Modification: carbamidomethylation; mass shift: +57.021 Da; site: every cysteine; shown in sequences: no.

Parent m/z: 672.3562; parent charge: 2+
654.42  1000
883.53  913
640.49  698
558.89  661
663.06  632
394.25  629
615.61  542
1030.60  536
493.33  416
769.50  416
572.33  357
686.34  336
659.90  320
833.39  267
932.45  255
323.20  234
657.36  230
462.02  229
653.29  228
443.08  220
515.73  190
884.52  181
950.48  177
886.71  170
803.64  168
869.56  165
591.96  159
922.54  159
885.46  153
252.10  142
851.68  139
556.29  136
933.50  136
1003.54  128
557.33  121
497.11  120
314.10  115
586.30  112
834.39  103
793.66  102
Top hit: EALFNEFVAAAR[Label:13C(6)] (99%)
Modifications: a heavy SILAC label on R12; Formula: C55[13C]6H92N16O18; Precursor mass error: +0.1 ppm; Share of listed intensity explained: 57%; Bond coverage: 9 of 11; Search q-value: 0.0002; Protein: Transcription elongation regulator 1 (TCERG1, O14776); Location: 770-781; Species: Homo sapiens
Explained peaks:
883.53 → y8
640.49 → y6
663.06 → p-H2O++
394.25 → y4
1030.60 → y9
493.33 → y5
769.50 → y7
572.33 → y10++
686.34 → b6-H2O
833.39 → b7-H2O
932.45 → b8-H2O
323.20 → y3
515.73 → y9++
884.52 → y8 iso1
950.48 → b8
922.54 → a8
252.10 → y2
1003.54 → b9-H2O
314.10 → b3

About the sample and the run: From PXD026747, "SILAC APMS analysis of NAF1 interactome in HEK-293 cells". The biological source of the sample is Homo sapiens. Conditions of this sample: strain: Flp-In T-REx 293; material: cells; time: 3 h induction. The protease here was trypsin. Instrument of acquisition: LTQ Orbitrap Elite. MS2 resolution: low (0.5 m/z tolerance).